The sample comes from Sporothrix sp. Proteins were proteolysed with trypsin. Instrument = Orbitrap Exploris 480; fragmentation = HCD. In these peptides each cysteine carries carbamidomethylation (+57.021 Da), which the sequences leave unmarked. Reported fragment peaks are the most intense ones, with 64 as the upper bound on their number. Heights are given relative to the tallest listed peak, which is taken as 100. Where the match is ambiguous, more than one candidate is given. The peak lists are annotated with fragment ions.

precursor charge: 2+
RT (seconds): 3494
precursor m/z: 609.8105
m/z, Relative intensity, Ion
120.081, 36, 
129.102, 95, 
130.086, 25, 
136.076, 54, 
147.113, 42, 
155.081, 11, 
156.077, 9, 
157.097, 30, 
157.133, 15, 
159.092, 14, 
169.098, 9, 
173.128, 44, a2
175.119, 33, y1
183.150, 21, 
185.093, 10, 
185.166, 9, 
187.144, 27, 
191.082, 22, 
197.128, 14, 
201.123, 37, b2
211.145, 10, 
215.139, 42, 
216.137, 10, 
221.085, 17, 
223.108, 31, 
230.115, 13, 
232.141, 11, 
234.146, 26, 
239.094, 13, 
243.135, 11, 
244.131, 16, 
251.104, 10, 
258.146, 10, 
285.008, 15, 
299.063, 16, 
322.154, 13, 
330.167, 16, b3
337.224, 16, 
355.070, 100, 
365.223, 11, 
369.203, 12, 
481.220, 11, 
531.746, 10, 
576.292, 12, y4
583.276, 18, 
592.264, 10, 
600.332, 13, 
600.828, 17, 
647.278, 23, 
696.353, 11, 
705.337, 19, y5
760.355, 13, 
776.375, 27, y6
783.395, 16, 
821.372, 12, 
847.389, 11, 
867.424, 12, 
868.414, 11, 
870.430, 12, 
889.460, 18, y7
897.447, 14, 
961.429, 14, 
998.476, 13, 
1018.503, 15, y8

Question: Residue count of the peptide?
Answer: It has 10 residues.

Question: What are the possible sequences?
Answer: {"SLELAEICQR": "99%"}

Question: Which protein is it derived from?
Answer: Methylenetetrahydrofolate reductase 1 (MET12, A0ABP0C750, Sporothrix eucalyptigena), residues 65 to 74 (shared; other genes: 1).

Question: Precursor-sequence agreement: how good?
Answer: Against the calculated m/z of 609.8110, the error is -0.8 ppm.

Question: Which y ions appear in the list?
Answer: y1, y4, y5, y6, y7 and y8.